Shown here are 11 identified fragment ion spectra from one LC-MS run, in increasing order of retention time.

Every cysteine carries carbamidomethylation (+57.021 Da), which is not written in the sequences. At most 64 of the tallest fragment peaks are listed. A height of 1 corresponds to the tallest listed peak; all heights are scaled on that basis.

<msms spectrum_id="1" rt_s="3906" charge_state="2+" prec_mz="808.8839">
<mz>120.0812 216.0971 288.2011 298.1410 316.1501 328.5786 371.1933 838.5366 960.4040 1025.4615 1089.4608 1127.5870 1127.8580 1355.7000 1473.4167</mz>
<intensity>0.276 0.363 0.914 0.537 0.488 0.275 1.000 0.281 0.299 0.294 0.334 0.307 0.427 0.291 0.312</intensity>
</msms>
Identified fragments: [(288.2011, "y2+"), (298.1410, "b3-H2O+"), (316.1501, "b3+"), (960.4040, "y8+"), (1025.4615, "y9-CH4SO+"), (1089.4608, "y9+")]
Assignment: DSLLVEGEHSM[Oxidation]DLR
Estimated confidence: 90%

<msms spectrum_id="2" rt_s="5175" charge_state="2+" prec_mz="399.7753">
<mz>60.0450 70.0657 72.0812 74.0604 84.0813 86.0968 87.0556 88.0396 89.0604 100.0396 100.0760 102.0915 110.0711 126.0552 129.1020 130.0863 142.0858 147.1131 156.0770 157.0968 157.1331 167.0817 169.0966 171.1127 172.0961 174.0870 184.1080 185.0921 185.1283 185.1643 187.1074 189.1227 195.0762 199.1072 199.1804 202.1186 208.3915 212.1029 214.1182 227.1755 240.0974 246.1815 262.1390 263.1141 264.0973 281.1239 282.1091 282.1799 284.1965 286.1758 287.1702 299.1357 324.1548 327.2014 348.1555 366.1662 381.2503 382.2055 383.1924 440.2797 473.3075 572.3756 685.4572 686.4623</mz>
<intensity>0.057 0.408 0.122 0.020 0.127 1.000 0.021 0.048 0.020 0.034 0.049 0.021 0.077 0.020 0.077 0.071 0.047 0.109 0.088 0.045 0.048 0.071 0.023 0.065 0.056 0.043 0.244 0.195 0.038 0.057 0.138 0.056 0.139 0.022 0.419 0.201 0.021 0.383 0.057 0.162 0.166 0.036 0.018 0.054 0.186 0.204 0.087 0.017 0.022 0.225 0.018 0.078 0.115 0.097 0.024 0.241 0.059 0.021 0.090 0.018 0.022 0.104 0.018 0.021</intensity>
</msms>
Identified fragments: [(72.0812, "imm(V)"), (84.0813, "imm(K-NH3)"), (86.0968, "imm(L/I)"), (87.0556, "imm(N)"), (129.1020, "y1-H2O+"), (130.0863, "y1-NH3+"), (147.1131, "y1+"), (199.1804, "a2+"), (227.1755, "b2+"), (246.1815, "y2+"), (327.2014, "int. LVN"), (440.2797, "b4+"), (473.3075, "y4+"), (572.3756, "y5+"), (685.4572, "y6+")]
Assignment: LLVNLVK
Estimated confidence: 99%

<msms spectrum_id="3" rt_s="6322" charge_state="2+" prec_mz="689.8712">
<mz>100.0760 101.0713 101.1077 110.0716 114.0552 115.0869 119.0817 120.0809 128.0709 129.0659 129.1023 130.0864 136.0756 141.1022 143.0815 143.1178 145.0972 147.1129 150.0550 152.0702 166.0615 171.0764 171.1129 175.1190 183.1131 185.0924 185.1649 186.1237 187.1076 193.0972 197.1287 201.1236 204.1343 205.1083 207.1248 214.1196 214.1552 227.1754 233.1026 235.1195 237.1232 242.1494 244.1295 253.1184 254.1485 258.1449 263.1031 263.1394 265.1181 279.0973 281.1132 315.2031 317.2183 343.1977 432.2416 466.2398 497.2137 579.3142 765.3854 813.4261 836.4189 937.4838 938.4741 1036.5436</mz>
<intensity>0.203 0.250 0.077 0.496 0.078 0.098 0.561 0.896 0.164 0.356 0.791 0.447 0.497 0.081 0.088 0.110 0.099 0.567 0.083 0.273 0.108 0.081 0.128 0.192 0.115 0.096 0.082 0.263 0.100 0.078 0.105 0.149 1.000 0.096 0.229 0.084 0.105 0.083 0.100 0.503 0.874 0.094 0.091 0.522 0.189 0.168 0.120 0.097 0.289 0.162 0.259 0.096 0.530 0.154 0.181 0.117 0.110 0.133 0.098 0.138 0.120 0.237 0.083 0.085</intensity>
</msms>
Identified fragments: [(136.0756, "imm(Y)"), (175.1190, "y1+"), (183.1131, "b2-H2O+"), (201.1236, "b2+"), (254.1485, "b3-H2O+"), (315.2031, "a4+"), (343.1977, "b4+"), (466.2398, "y4+"), (765.3854, "y7+"), (836.4189, "y8+"), (937.4838, "y9+"), (1036.5436, "y10+")]
Assignment: VTAAVTAAIDAGYR
Estimated confidence: 90%

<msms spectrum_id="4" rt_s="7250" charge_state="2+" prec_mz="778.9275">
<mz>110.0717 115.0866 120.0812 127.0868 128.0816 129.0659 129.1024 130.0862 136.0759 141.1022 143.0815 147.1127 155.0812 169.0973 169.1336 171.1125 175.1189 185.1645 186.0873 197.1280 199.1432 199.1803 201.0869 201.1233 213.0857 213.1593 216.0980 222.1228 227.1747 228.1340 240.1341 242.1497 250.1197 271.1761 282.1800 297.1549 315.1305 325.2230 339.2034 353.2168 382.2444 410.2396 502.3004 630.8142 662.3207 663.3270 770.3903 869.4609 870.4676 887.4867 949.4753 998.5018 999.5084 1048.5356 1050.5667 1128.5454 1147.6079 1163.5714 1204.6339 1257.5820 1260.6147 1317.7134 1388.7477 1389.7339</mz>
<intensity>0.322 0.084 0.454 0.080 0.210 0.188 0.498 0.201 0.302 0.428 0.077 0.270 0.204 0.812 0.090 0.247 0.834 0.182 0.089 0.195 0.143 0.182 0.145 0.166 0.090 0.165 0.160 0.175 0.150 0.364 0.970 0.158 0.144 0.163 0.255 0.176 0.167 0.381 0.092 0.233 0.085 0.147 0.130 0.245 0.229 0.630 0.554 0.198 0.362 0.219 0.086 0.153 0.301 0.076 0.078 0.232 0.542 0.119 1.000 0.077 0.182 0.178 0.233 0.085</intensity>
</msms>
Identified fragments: [(127.0868, "int. GP-CO"), (136.0759, "imm(Y)"), (141.1022, "a2+"), (155.0812, "int. GP"), (169.0973, "b2+"), (171.1125, "int. LG"), (175.1189, "y1+"), (185.1645, "int. VL-CO"), (213.1593, "int. VL"), (216.0980, "int. SQ"), (222.1228, "b3-H2O+"), (240.1341, "b3+"), (242.1497, "int. ALG"), (282.1800, "int. PAL"), (325.2230, "a4+"), (339.2034, "int. PALG"), (353.2168, "b4+"), (382.2444, "a5+"), (410.2396, "b5+"), (502.3004, "y4+"), (870.4676, "y8-NH3+"), (887.4867, "y8+"), (1050.5667, "y9+"), (1147.6079, "y10+"), (1204.6339, "y11+"), (1317.7134, "y12+"), (1388.7477, "y13+")]
Assignment: APALGPYSQAVLVDR
Estimated confidence: 99%

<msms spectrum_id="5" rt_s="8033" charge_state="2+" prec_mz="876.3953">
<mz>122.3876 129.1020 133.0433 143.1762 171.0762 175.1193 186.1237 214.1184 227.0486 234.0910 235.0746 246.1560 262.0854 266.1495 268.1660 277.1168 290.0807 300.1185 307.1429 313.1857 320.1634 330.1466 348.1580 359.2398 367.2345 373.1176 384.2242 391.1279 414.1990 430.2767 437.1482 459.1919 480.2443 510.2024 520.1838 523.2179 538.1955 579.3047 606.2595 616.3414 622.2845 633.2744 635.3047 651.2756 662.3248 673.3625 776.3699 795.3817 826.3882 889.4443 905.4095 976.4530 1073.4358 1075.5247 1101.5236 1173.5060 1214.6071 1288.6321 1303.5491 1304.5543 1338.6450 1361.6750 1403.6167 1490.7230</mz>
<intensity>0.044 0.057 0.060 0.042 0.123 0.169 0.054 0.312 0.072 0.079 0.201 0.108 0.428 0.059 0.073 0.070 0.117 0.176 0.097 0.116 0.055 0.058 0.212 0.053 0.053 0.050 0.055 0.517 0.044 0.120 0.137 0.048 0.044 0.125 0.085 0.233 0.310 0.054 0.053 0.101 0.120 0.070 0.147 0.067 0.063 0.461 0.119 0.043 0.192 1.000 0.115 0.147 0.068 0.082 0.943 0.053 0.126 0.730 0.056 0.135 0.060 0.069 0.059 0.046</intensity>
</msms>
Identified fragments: [(129.1020, "y1-H2O+"), (133.0433, "imm(C(cam))"), (234.0910, "a2+"), (262.0854, "b2+"), (268.1660, "int. PGL"), (277.1168, "int. EF"), (290.0807, "int. CE"), (307.1429, "y2+"), (367.2345, "int. PGLV"), (373.1176, "b3-H2O+"), (391.1279, "b3+"), (437.1482, "int. CEF"), (480.2443, "int. PDPGL"), (510.2024, "a4+"), (520.1838, "b4-H2O+"), (523.2179, "y4+"), (538.1955, "b4+"), (622.2845, "y5+"), (633.2744, "b5-H2O+"), (651.2756, "b5+"), (889.4443, "y8+"), (1101.5236, "y10+"), (1214.6071, "y11+"), (1361.6750, "y12+"), (1490.7230, "y13+")]
Assignment: TCEFLPDPGLVSECK
Estimated confidence: 90%

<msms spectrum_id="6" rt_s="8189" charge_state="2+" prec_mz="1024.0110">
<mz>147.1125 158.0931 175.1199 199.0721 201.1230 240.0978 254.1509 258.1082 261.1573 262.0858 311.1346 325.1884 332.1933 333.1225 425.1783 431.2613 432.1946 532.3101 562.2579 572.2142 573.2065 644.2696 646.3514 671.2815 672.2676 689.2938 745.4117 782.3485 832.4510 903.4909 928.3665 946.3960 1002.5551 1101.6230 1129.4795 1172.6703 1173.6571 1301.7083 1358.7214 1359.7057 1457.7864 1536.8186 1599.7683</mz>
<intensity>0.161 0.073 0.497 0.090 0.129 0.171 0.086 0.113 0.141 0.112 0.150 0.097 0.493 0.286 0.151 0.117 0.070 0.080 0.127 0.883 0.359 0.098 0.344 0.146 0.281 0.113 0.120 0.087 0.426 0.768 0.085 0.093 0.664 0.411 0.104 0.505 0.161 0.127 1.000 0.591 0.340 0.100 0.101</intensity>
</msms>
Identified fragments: [(147.1125, "y1+"), (201.1230, "int. TV"), (240.0978, "b2-H2O+"), (258.1082, "b2+"), (261.1573, "y2+"), (262.0858, "int. NM[Oxidation]"), (311.1346, "b3-H2O+"), (332.1933, "y3+"), (333.1225, "int. ANM[Oxidation]"), (425.1783, "b4-H2O+"), (431.2613, "y4+"), (532.3101, "y5+"), (572.2142, "b5-H2O+"), (573.2065, "b5-NH3+"), (646.3514, "y6+"), (671.2815, "b6-H2O+"), (672.2676, "b6-NH3+"), (689.2938, "b6+"), (745.4117, "y7+"), (832.4510, "y8+"), (903.4909, "y9+"), (946.3960, "b9+"), (1002.5551, "y10+"), (1101.6230, "y11+"), (1172.6703, "y12+"), (1301.7083, "y13+"), (1358.7214, "y14+"), (1457.7864, "y15+")]
Assignment: EQANM[Oxidation]VGEAVVASVNTVANK
Estimated confidence: 99%

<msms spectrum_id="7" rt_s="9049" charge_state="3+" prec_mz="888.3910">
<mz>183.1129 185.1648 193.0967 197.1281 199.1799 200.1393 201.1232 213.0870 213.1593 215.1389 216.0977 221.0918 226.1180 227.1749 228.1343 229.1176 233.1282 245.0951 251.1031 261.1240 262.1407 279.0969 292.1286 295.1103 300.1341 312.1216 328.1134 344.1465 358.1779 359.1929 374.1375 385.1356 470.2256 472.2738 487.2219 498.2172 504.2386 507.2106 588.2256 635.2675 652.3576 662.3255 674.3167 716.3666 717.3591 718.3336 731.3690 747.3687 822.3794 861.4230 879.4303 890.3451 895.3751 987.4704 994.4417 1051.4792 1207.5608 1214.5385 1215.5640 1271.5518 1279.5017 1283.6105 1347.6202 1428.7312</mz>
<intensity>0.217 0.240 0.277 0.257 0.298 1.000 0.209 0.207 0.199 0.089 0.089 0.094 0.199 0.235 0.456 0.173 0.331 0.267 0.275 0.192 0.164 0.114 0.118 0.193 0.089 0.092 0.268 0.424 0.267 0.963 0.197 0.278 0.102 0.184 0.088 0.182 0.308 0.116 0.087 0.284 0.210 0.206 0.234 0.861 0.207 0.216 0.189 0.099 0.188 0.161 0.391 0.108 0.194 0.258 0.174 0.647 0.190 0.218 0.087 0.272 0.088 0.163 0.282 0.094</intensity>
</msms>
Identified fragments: [(201.1232, "a2+"), (228.1343, "int. GLG"), (229.1176, "b2+"), (262.1407, "y2+"), (328.1134, "int. PDD"), (344.1465, "b3+"), (358.1779, "int. PYP"), (359.1929, "y3+"), (385.1356, "int. PDDG"), (472.2738, "y4+"), (498.2172, "int. PDDGL"), (507.2106, "b4+"), (635.2675, "b5+"), (716.3666, "y6+"), (861.4230, "y7-H2O+"), (879.4303, "y7+"), (895.3751, "b7+"), (994.4417, "y8+"), (1051.4792, "y9+"), (1207.5608, "y11-CH4SO+"), (1214.5385, "y10+"), (1271.5518, "y11+"), (1279.5017, "b11+")]
Assignment: VEDYQPYPDDGLGYGDYPM[Oxidation]LPDK
Estimated confidence: 99%

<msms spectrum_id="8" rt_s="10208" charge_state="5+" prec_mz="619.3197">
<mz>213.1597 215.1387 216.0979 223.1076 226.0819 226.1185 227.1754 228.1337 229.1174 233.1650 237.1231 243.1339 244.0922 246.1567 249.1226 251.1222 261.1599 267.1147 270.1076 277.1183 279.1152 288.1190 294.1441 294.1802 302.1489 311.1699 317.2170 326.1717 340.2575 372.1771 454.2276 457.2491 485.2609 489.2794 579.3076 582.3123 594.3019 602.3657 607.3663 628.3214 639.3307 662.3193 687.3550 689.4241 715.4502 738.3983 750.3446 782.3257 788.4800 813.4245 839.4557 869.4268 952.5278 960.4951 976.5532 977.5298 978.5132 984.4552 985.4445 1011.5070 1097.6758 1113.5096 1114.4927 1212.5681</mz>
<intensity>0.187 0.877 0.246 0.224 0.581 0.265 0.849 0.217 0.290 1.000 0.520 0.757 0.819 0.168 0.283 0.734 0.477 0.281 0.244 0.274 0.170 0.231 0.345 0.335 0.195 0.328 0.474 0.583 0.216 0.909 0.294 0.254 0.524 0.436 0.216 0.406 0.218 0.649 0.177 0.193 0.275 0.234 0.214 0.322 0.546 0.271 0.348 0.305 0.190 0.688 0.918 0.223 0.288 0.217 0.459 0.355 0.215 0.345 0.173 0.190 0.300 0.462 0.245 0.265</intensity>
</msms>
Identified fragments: [(215.1387, "a2+"), (243.1339, "b2+"), (326.1717, "int. PLD"), (372.1771, "b3+"), (454.2276, "int. PLDQ"), (485.2609, "b4+"), (582.3123, "b5+"), (639.3307, "y5+"), (738.3983, "y6+"), (839.4557, "y7+"), (952.5278, "y8+")]
Assignment: IEEIPLDQVDIDKENEM[Oxidation]LITVAHFHK
Estimated confidence: 90%

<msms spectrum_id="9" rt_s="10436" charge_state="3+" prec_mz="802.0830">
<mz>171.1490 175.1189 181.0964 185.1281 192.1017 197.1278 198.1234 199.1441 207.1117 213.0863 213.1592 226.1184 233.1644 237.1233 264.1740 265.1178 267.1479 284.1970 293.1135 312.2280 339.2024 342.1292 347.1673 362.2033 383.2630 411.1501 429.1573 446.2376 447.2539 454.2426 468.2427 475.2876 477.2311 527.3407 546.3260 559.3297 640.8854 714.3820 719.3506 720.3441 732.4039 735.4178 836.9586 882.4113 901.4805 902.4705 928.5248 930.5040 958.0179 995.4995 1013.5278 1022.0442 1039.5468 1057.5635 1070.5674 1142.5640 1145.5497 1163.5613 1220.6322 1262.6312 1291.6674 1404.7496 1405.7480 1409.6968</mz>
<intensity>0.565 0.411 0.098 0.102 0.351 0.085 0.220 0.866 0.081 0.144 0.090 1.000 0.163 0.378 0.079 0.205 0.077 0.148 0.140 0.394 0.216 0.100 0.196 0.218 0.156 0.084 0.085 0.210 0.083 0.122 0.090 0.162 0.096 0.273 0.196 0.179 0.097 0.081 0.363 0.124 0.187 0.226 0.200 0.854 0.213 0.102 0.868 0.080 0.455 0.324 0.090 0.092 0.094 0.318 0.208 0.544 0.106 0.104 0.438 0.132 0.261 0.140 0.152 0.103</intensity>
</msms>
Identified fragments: [(175.1189, "y1+"), (237.1233, "a2+"), (264.1740, "y4++"), (265.1178, "b2+"), (527.3407, "y4+"), (640.8854, "y11++"), (836.9586, "y14++"), (901.4805, "y15++"), (958.0179, "y16++"), (1013.5278, "y17-NH3++"), (1022.0442, "y17++"), (1070.5674, "y18++")]
Assignment: YTPQLEYNDVALLELDRPVR
Estimated confidence: 90%

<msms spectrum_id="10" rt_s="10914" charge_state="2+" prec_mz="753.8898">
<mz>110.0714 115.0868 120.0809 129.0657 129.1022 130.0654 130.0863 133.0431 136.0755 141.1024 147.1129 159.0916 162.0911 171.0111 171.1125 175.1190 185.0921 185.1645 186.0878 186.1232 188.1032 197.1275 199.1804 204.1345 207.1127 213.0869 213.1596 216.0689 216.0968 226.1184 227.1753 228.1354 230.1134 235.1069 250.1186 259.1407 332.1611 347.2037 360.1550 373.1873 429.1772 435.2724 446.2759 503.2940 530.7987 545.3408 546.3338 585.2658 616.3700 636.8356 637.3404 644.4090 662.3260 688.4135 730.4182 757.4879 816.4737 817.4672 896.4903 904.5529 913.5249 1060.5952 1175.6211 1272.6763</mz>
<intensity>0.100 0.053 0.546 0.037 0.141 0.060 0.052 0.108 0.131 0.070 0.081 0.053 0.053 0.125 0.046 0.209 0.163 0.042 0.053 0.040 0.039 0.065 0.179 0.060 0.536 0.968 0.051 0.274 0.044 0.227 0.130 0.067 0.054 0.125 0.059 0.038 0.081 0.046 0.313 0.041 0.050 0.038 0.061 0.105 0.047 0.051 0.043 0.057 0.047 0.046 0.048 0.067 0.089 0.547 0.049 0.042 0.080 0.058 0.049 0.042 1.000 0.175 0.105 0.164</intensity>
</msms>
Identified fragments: [(120.0809, "imm(F)"), (175.1190, "y1+"), (185.0921, "int. PD-CO"), (185.1645, "int. VL-CO"), (207.1127, "a2+"), (213.0869, "int. PD"), (213.1596, "int. VL"), (226.1184, "int. PQ"), (235.1069, "b2+"), (332.1611, "b3+"), (360.1550, "int. FPD"), (373.1873, "int. FPQ"), (429.1772, "b4-H2O+"), (435.2724, "y3+"), (530.7987, "y9++"), (585.2658, "int. PDFPQ"), (636.8356, "y11++"), (637.3404, "y11++ isotope"), (688.4135, "y6+"), (816.4737, "y7+"), (896.4903, "y8-NH3+"), (913.5249, "y8+"), (1060.5952, "y9+"), (1175.6211, "y10+"), (1272.6763, "y11+")]
Assignment: SFPDFPQPGVLFR
Estimated confidence: 99%

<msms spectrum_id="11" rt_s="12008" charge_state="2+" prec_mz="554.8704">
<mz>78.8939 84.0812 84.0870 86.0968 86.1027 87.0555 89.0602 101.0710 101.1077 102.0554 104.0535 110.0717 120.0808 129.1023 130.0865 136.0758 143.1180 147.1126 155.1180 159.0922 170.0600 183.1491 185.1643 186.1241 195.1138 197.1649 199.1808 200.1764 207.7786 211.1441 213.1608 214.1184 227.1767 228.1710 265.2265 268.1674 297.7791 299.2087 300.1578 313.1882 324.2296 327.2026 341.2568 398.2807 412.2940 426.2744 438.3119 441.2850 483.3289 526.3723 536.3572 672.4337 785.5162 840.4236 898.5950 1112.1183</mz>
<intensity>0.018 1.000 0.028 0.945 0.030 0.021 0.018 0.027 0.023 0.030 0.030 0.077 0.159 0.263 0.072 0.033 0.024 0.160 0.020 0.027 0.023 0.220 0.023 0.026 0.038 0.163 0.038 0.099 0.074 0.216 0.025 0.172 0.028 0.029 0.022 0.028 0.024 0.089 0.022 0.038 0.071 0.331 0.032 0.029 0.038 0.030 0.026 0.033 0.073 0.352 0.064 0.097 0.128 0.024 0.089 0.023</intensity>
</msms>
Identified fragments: [(84.0812, "imm(K-NH3)"), (86.0968, "imm(L/I)"), (101.1077, "imm(K)"), (102.0554, "imm(E)"), (129.1023, "y1-H2O+"), (130.0865, "y1-NH3+"), (147.1126, "y1+"), (183.1491, "a2+"), (211.1441, "b2+"), (300.1578, "int. VAE"), (324.2296, "b3+"), (441.2850, "y8-NH3++"), (672.4337, "y6+"), (785.5162, "y7+"), (898.5950, "y8+")]
Assignment: LPLLVAELLK
Estimated confidence: 90%

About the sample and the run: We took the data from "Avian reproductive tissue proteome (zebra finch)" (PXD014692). Derived from Taeniopygia guttata. The study characterises the germline-restricted chromosome (GRC) of the zebra finch and tests whether GRC-linked gene paralogs are translated. Testes from seven males and ovaries from two females were analysed by gel-fractionated shotgun proteomics, searching for peptides specific to GRC-linked versus autosomal paralogs. Sample conditions: run type: fraction series; extract: RIPA buffer protein extract, SDS-PAGE in-gel tryptic digest. Digestion protease: trypsin. Fragment spectra were generated by HCD and measured on Q Exactive.